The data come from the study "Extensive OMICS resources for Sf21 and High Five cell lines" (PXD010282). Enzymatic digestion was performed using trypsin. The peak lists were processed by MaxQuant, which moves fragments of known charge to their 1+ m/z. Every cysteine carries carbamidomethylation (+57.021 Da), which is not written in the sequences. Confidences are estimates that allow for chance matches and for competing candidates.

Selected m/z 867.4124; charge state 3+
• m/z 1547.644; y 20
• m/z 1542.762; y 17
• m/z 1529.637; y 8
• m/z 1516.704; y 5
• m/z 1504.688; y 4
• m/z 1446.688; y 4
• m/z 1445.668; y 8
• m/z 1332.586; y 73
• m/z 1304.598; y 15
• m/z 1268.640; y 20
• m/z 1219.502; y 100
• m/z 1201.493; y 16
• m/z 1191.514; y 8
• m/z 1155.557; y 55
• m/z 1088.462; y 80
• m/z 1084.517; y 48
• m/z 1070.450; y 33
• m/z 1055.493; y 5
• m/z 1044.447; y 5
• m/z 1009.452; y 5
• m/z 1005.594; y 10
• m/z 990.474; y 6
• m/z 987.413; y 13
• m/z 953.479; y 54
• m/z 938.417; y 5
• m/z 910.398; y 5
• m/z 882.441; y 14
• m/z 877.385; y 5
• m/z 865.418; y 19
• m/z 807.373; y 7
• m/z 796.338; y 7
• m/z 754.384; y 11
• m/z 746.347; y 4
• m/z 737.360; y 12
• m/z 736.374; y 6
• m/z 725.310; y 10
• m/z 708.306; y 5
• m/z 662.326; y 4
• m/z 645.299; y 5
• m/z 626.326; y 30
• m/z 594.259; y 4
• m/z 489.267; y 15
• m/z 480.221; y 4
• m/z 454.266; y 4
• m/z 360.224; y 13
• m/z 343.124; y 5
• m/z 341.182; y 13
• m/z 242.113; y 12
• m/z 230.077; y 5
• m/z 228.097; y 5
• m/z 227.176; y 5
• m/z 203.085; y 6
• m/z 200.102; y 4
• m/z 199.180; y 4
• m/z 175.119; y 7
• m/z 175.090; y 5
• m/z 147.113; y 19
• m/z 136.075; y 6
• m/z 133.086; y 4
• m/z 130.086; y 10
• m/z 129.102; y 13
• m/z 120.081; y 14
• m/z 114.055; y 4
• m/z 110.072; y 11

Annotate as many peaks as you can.
147.11 -> y1, 360.22 -> y4, 489.27 -> y5, 626.33 -> y6, 754.38 -> y7, 882.44 -> y8, 953.48 -> y9, 1084.52 -> y10, 1155.56 -> y11, 1268.64 -> y12, 114.06 -> b1, 228.10 -> b2, 343.12 -> b3, 987.41 -> b8, 1088.46 -> b9, 1219.50 -> b10, 1332.59 -> b11, 1445.67 -> b12, 1516.70 -> b13, 129.10 -> y1-18, 130.09 -> y1-17, 736.37 -> y7-18, 737.36 -> y7-17, 865.42 -> y8-17, 1070.45 -> b9-18, 1201.49 -> b10-18, 200.10 -> a2, 1191.51 -> a10, 1304.60 -> a11, 175.09 -> AM-28 internal, 199.18 -> LL-28 internal, 203.09 -> AM internal, 227.18 -> LL internal, 230.08 -> ND internal, 645.30 -> PERFD internal, 746.35 -> PERFDT internal, 110.07 -> immonium H, 120.08 -> immonium F

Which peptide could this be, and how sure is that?
(ac)-ANDPERFDTMLLAMAQQHEGGVK
Conf.: 99%
Lower-ranked matches: none close

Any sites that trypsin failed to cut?
1, namely after R6.